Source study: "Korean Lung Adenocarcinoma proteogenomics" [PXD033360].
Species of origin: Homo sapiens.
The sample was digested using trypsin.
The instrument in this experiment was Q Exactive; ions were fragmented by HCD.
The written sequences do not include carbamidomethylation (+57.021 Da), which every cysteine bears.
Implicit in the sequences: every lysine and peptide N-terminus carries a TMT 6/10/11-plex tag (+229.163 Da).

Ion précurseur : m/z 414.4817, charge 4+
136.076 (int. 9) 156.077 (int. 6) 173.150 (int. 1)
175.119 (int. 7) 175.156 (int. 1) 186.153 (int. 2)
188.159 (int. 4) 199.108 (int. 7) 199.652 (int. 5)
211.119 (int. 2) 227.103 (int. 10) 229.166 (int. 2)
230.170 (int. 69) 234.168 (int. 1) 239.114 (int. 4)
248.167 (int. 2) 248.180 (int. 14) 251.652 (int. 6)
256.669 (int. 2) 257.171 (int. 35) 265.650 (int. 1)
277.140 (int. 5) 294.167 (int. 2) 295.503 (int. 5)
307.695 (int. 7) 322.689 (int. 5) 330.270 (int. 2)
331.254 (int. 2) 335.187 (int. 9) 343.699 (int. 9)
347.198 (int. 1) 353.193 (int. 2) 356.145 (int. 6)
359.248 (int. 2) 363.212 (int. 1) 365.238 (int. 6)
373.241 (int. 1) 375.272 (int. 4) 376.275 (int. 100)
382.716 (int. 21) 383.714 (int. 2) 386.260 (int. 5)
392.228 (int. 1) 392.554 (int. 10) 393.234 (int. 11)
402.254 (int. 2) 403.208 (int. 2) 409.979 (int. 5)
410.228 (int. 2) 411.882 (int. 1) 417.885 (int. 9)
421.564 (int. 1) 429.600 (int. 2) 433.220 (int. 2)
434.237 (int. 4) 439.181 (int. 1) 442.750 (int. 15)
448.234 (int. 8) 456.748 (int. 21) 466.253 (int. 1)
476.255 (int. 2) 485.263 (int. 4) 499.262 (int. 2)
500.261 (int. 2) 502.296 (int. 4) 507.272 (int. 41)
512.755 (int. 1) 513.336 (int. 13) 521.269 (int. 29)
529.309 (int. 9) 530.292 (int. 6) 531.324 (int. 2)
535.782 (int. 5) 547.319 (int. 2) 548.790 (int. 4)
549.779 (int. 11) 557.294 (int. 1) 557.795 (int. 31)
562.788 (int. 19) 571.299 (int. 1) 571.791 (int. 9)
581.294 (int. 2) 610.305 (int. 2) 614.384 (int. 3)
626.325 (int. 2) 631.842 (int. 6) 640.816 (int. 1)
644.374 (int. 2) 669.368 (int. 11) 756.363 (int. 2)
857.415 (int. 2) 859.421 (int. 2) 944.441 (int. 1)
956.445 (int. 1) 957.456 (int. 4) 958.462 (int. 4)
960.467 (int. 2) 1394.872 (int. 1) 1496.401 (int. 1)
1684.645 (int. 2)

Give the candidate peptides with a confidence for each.
YHRPEETHK
Assignment confidence: secure

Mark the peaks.
376.275: y1 +K; 513.336: y2 +H; 257.171: y2²⁺; 614.384: y3 +T; 307.695: y3²⁺; 485.263: y6²⁺ +PEE; 631.842: y8²⁺ +HR; 421.564: y8³⁺; 393.234: b1 +Y; 530.292: b2 +H; 265.650: b2²⁺; 343.699: b3²⁺ +R; 392.228: b4²⁺ +P; 456.748: b5²⁺ +E; 521.269: b6²⁺ +E; 571.791: b7²⁺ +T; 359.248: y1-NH3; 363.212: y4-H2O²⁺; 476.255: y6-H2O²⁺; 669.368: b3-NH3; 335.187: b3-NH3²⁺; 383.714: b4-NH3²⁺; 448.234: b5-NH3²⁺; 512.755: b6-NH3²⁺; 562.788: b7-H2O²⁺; 365.238: a1; 502.296: a2; 409.979: precursor-H2O⁴⁺; 410.228: precursor-NH3⁴⁺; 199.108: internal PE-CO; 211.119: internal TH-CO; 227.103: internal PE; 239.114: internal TH; 294.167: internal HR; 356.145: internal PEE; 136.076: Imm-Y; 230.170: intact tag